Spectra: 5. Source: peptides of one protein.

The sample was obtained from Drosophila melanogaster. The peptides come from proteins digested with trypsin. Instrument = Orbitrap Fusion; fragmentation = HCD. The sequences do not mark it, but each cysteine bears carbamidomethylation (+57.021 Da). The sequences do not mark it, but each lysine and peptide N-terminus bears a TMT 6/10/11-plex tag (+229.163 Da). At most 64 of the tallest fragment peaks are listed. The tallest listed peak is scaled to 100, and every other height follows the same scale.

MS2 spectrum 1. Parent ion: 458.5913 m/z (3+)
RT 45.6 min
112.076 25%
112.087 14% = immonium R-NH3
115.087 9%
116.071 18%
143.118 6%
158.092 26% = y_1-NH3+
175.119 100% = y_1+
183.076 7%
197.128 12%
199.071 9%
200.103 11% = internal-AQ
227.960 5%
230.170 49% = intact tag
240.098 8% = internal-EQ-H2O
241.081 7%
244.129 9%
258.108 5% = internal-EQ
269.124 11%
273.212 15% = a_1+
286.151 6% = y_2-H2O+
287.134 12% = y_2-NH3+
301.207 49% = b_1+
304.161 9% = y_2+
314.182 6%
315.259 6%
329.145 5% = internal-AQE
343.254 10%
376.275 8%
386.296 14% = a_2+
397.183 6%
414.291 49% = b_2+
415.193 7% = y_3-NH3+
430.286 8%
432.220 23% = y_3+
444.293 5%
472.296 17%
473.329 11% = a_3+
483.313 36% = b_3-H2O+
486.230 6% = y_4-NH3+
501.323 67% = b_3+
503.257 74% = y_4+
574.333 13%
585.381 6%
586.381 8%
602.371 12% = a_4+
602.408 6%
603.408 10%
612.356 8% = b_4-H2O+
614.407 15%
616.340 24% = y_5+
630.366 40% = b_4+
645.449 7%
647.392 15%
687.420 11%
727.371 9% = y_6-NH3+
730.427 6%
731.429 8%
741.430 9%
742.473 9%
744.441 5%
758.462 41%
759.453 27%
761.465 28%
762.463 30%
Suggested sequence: AISEQIAQER, 0.99

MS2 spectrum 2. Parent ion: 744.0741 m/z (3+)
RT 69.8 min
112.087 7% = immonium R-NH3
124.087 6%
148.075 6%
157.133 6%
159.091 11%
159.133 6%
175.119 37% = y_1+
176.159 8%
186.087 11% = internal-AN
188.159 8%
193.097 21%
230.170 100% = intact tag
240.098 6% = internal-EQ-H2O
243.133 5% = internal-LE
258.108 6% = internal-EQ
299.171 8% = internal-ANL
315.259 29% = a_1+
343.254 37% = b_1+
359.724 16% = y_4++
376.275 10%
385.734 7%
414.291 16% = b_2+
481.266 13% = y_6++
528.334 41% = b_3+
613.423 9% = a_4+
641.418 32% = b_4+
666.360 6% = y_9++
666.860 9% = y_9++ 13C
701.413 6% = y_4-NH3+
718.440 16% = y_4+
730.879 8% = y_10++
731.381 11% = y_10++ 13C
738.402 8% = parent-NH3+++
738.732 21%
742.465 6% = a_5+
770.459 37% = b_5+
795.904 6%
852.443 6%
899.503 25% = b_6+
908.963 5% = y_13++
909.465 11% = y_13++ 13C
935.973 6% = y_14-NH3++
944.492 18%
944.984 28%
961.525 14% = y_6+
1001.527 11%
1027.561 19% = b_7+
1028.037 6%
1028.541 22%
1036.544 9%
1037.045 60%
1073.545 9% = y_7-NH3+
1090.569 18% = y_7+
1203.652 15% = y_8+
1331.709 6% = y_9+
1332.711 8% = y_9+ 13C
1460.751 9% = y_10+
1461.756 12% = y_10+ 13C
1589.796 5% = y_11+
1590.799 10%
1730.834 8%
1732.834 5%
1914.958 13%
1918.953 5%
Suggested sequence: IANLEEQLENEGKER, 0.99

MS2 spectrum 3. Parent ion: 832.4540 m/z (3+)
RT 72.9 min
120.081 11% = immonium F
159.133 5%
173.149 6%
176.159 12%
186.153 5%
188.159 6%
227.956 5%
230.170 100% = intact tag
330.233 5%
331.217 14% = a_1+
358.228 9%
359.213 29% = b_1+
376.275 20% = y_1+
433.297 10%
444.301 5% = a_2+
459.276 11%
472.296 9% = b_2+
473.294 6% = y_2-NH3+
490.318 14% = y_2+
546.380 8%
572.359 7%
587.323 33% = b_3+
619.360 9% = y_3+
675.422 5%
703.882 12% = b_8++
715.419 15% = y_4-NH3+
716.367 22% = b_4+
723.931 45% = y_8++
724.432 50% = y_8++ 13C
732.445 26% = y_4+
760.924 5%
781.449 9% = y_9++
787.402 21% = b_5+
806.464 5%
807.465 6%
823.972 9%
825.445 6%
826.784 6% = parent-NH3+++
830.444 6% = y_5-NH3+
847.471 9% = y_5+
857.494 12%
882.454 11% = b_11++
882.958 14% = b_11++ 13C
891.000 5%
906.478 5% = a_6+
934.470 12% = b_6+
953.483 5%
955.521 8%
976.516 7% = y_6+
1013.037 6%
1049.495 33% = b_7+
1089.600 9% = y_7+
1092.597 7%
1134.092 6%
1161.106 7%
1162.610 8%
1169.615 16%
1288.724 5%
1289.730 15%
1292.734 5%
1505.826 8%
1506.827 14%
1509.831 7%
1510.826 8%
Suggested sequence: ELDEAFDKIEDLENK, 0.99

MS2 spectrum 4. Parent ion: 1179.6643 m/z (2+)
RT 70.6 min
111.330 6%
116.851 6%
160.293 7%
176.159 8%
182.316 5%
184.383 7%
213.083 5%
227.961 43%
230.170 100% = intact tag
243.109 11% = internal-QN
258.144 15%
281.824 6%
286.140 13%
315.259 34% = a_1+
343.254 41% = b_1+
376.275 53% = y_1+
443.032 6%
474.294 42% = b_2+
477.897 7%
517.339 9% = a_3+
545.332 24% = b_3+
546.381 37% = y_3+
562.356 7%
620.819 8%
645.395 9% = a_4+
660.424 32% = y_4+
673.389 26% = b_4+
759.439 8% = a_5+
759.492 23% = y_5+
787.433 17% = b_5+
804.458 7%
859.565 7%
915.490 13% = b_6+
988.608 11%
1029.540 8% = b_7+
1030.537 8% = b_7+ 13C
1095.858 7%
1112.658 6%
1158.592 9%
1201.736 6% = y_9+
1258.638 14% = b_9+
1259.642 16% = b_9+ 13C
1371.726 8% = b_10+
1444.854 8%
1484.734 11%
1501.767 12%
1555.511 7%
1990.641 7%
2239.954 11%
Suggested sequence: IMAQNQNQTIEVVNGLK, 0.99

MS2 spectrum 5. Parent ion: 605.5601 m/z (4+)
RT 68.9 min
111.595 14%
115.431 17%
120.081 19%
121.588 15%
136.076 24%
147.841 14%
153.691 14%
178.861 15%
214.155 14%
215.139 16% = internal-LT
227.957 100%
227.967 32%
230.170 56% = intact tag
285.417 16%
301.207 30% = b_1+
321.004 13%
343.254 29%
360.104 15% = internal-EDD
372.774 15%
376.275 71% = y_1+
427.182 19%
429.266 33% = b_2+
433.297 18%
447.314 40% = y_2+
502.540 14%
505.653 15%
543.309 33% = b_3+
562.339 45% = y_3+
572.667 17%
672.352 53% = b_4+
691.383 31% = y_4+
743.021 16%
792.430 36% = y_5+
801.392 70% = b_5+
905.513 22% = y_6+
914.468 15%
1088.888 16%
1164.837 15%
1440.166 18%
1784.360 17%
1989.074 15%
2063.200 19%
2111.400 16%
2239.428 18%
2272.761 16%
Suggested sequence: AQNEELEDDLQLTEDAK, 0.99

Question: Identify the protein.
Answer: Myosin heavy chain, non-muscle (zip, Q99323).